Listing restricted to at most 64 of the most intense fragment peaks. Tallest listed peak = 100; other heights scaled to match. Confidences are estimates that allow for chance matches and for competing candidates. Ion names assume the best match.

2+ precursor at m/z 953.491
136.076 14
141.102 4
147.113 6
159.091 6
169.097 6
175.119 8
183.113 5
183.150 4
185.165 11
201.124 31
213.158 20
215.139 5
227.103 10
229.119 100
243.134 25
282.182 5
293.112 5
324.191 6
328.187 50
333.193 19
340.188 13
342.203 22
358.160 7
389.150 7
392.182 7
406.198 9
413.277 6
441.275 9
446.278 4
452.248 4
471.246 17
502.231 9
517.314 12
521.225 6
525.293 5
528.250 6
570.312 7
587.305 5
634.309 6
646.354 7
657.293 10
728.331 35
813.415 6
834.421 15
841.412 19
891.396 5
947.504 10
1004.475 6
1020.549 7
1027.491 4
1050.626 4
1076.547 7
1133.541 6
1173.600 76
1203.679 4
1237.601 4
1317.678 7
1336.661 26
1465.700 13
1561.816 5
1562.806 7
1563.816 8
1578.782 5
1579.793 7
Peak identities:
ion	m/z
b2	229.119
y10	1173.600
b3	328.187
a2	201.124
y11	1336.661
int LE	243.134
int EVL	342.203
int VL	213.158
y2	333.193
int EVLE	471.246
y7	834.421
imm. Y	136.076
int PEL	340.188
y12	1465.700
y4	517.314
int VL-CO	185.165
y8	947.504
int PELGME	657.293
int PE	227.103
b4	441.275
int LEY	406.198
b5	570.312
int GMEA	389.150
y13 M+1	1579.793
y5	646.354
y9	1076.547
int EVL-H2O	324.191
int PELGM	528.250
imm. W	159.091
a4	413.277
y1	147.113
int LE-CO	215.139
int EY	293.112
y13	1578.782
y10++	587.305
y3	446.278
Possible identities:
1. VEVLEYPELGMEAIWK (confident, 99%)
Elemental formula: C89H136N18O26S; Calculated monoisotopic mass: 1904.9594 Da; Intensity explained: 75%; Bond coverage: 13 of 15; Precursor neutral mass: 1904.967 Da; Order not shown by the fragments: V1-E2, G10-M11

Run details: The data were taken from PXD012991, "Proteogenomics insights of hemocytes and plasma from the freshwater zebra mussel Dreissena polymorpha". The sample was taken from Dreissena polymorpha. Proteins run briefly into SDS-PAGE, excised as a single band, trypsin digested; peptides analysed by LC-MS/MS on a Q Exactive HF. Proteins were proteolysed with trypsin.